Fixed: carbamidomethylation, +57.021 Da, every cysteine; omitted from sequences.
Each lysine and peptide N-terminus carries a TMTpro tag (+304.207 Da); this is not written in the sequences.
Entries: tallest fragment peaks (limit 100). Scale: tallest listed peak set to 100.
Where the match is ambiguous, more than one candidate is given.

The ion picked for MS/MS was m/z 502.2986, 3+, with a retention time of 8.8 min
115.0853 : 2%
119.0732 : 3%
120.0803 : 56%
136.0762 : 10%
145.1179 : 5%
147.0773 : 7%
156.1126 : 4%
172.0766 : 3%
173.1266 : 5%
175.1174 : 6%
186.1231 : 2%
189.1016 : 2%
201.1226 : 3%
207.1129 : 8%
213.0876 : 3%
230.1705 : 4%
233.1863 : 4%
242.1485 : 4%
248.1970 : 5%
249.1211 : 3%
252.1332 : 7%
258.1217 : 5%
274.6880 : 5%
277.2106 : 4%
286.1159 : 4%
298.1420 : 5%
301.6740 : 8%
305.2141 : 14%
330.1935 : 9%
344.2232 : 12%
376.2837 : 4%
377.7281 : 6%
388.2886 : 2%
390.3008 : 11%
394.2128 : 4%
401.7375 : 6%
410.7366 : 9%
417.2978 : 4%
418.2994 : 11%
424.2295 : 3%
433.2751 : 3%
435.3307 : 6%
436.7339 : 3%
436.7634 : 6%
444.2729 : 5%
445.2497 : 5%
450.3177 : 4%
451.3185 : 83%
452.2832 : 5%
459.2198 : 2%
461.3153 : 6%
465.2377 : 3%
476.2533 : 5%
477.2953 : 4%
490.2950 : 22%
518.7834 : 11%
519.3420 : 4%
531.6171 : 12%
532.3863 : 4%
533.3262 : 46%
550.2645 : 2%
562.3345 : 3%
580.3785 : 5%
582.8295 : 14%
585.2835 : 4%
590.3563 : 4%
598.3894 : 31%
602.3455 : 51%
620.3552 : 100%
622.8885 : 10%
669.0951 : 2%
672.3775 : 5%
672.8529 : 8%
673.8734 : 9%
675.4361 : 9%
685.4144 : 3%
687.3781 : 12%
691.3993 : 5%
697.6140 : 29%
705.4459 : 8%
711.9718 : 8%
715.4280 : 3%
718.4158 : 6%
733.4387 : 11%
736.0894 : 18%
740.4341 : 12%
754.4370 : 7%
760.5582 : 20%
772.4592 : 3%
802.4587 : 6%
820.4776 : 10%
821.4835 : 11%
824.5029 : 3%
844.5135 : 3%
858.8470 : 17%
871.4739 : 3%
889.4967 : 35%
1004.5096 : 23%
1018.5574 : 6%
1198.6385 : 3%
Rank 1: IDSLSSFK
Match confidence: secure, 99%
Also possible: none
Formula: C56[13C]14H115N11[15N]4O20 | Theoretical neutral mass: 1503.8794 Da | Intensity explained: 48% | Backbone bonds with an ion: 7 of 7 | Protein's organism: Homo sapiens | Observed mass: 1503.874 Da
Peak identities: 620.3552 -> b3, 451.3185 -> y1, 120.0803 -> imm. F, 602.3455 -> b3-H2O, 533.3262 -> b2, 889.4967 -> b6-H2O, 598.3894 -> y2, 305.2141 -> tag ion, 390.3008 -> a1, 733.4387 -> b4, 418.2994 -> b1, 820.4776 -> b5, 705.4459 -> a4, 754.4370 -> y4-H2O, 802.4587 -> b5-H2O, 377.7281 -> y4-H2O^2+, 580.3785 -> y2-H2O, 685.4144 -> y3, 715.4280 -> b4-H2O, 201.1226 -> int(SL), 772.4592 -> y4

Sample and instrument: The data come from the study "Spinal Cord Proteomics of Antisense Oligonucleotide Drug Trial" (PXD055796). Origin (species): Homo sapiens. The sample: run type: fraction series; material: spinal cord tissue; extract: high-pH reversed-phase peptide fraction; fraction: 23. Protease used: trypsin. Instrument and fragmentation method: Orbitrap Astral, HCD.